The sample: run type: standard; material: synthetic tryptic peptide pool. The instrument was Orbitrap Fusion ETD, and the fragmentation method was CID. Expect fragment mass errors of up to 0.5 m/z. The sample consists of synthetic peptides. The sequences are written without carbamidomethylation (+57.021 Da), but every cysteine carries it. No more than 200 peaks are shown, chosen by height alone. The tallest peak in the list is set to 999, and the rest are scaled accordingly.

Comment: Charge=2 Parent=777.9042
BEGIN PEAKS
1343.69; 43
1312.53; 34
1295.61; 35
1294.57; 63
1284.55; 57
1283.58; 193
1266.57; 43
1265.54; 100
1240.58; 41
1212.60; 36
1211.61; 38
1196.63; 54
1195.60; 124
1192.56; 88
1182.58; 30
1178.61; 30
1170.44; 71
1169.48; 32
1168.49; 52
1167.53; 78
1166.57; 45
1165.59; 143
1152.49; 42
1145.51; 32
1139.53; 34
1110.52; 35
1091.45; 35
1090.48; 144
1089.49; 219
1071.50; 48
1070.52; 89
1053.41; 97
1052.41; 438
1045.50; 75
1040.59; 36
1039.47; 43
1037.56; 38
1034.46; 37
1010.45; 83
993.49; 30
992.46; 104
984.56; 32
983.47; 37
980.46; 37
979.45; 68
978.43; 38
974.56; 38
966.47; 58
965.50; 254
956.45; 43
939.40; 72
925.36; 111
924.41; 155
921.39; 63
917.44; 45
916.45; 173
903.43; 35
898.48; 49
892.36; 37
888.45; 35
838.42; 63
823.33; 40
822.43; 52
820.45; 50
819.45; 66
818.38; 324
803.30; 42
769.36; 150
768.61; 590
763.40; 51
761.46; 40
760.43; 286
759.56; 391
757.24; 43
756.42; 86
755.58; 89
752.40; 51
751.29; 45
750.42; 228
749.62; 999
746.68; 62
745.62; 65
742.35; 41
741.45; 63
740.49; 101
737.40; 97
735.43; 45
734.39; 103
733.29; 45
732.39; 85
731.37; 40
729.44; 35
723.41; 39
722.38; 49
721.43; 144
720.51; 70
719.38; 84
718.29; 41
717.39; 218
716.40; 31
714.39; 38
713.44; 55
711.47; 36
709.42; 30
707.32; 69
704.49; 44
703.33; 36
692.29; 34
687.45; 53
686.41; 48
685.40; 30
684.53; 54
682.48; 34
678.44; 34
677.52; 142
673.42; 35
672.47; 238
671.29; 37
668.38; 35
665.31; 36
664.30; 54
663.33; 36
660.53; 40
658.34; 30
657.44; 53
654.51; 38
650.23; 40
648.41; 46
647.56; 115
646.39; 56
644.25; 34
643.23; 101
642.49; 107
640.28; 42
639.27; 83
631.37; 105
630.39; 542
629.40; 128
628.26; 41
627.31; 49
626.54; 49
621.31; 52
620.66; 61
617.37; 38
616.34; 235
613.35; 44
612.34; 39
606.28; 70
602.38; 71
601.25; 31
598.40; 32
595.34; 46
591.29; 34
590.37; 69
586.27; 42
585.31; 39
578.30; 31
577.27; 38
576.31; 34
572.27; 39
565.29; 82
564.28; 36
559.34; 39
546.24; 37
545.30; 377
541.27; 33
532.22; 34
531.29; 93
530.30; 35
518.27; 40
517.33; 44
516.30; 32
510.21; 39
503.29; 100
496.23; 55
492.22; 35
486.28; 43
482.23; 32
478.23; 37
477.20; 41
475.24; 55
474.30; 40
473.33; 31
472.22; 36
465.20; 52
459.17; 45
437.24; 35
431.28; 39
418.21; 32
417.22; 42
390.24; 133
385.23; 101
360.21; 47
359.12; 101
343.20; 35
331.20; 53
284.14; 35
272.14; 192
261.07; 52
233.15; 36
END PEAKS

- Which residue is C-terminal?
  That is arginine (R).

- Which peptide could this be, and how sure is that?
  FLEISFTTACIPR
Match confidence: confident

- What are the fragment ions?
  272.14 = y2 | 385.23 = y3 | 545.30 = y4 | 616.34 = y5 | 717.39 = y6 | 359.12 = y6++ | 818.38 = y7 | 965.50 = y8 | 1052.41 = y9 | 1165.59 = y10 | 261.07 = b2 | 390.24 = b3 | 503.29 = b4 | 590.37 = b5 | 737.40 = b6 | 838.42 = b7 | 939.40 = b8 | 1010.45 = b9 | 1283.58 = b11 | 1034.46 = y9-H2O | 572.27 = b5-H2O | 719.38 = b6-H2O | 992.46 = b9-H2O | 1152.49 = b10-H2O | 1265.54 = b11-H2O | 233.15 = a2 | 768.61 = parent-H2O++ | 546.24 = y4 isotope | 591.29 = b5 isotope | 617.37 = y5 isotope | 718.29 = y6 isotope | 819.45 = y7 isotope | 966.47 = y8 isotope | 993.49 = b9-H2O isotope | 1053.41 = y9 isotope | 1166.57 = y10 isotope | 1266.57 = b11-H2O isotope | 1284.55 = b11 isotope

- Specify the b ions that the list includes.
  b2, b3, b4, b5, b6, b7, b8, b9 and b11.

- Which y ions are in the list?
  y2, y3, y4, y5, y6, y7, y8, y9 and y10.

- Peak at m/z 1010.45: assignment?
  At m/z 1010.45 the ion is b9, which denotes the first 9 residues (FLEISFTTA), charge 1+.